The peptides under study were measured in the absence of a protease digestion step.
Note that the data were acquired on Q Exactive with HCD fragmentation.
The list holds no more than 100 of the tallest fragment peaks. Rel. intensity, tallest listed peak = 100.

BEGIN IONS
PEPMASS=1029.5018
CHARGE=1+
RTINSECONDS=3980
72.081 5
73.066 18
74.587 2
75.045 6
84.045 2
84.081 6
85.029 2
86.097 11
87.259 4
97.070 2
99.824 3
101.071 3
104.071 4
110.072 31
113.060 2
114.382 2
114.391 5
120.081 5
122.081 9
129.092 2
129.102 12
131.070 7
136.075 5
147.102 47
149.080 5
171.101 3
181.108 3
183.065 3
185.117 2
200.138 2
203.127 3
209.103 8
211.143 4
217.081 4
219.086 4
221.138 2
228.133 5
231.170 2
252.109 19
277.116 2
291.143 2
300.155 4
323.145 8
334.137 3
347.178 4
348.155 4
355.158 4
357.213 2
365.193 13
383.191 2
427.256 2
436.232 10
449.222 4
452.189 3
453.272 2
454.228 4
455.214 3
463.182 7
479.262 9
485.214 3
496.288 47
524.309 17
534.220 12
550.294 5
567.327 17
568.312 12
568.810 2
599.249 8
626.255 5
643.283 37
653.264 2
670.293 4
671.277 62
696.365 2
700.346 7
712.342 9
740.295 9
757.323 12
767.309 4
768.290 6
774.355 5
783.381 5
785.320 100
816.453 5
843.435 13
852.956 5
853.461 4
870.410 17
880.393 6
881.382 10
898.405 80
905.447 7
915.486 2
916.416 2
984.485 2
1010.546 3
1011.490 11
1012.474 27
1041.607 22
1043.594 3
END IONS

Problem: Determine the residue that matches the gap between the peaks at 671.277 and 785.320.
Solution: The residue mass of asparagine (N) is 114.043, which matches the gap of 114.043.

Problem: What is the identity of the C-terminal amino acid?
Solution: That is leucine or isoleucine (L/I).

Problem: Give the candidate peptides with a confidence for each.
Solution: ADFEAHNIL - 99%

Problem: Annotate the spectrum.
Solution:
496.288 y4+
567.327 y5+ +A
696.365 y6+ +E
843.435 y7+ +F
334.137 b3+ +ADF
463.182 b4+ +E
534.220 b5+ +A
671.277 b6+ +H
785.320 b7+ +N
898.405 b8+ +I
479.262 y4-NH3+
550.294 y5-NH3+
653.264 b6-H2O+
767.309 b7-H2O+
768.290 b7-NH3+
880.393 b8-H2O+
881.382 b8-NH3+
643.283 a6+
757.323 a7+
870.410 a8+
1011.490 prec-H2O+
1012.474 prec-NH3+
181.108 int. AH-CO
200.138 int. NI-CO
209.103 int. AH
228.133 int. NI
252.109 int. HN
277.116 int. FE
323.145 int. AHN
348.155 int. FEA
365.193 int. HNI
436.232 int. AHNI
452.189 int. EAHN
485.214 int. FEAH
84.045 immonium E-H2O
86.097 immonium L/I
110.072 immonium H
120.081 immonium F

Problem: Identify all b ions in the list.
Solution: b3, b4, b5, b6, b7 and b8.